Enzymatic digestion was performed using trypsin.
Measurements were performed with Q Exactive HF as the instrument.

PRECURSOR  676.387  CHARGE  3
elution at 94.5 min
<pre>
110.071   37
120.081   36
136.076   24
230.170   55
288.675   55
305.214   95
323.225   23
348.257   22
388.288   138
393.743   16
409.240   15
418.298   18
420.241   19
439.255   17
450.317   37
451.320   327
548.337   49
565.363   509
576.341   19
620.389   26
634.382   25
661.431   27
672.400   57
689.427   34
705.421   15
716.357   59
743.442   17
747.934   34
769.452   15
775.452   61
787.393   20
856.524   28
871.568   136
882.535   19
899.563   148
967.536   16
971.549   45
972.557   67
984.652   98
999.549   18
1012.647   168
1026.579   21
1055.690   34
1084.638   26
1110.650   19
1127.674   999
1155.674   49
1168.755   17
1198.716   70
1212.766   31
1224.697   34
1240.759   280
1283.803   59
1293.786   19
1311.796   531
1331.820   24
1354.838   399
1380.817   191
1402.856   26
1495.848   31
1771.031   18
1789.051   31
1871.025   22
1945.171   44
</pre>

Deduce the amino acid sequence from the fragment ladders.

Given a precursor m/z of 676.387 and a charge of 3+, the neutral mass equals 2026.139 Da.

y series, reading in from the C-terminus, initial value water plus a proton (19.018):
y1 451.320: +432.302 = K(+304.21)
y2 565.363: +114.043 = N
y3 716.357: +150.994 = C(+47.98)
y4 787.393: +71.036 = A
How far from the last y ion to MH+? 1239.75 = unidentified residues

b series, read from the N-terminus, beginning at a proton (1.007):
b1 420.241: +419.234 = D with the terminal +304.21
b2 576.341: +156.100 = R
b3 689.427: +113.086 = L/I
b5 899.563: +210.136 = possibly L/I + P (order not shown)
b6 1012.647: +113.084 = L/I
b7 1127.674: +115.027 = D
b8 1240.759: +113.085 = L/I
b9 1311.796: +71.037 = A
Gap from the last b ion to MH+ - H2O: 697.34 = unidentified residues

So far the sequence reads [+304.2071]-DRL[210.136]LDLAC[+47.9847]NK[+304.2071], with masses in place of the unread parts. I and L are not distinguished.

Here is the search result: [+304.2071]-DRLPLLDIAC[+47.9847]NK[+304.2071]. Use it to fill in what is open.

Gap 210.136 -> PL (210.137)
Whole peptide: calculated 2026.138 Da, measured 2026.139.

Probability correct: 90%
What each peak is: 1127.674 [b7], 1311.796 [b9], 565.363 [y2], 451.320 [y1], 1240.759 [b8], 1012.647 [b6], 899.563 [b5], 871.568 [a5], 984.652 [a6], 305.214 [tag ion], 1283.803 [a9], 716.357 [y3], 672.400 [b3-NH3], 288.675 [b2²⁺], 689.427 [b3], 1212.766 [a8], 661.431 [a3], 787.393 [y4], 576.341 [b2], 1110.650 [b7-NH3], 1293.786 [b9-H2O], 420.241 [b1], 882.535 [b5-NH3], 439.255 [internal PLLD], 393.743 [b4²⁺], 769.452 [b4-NH3]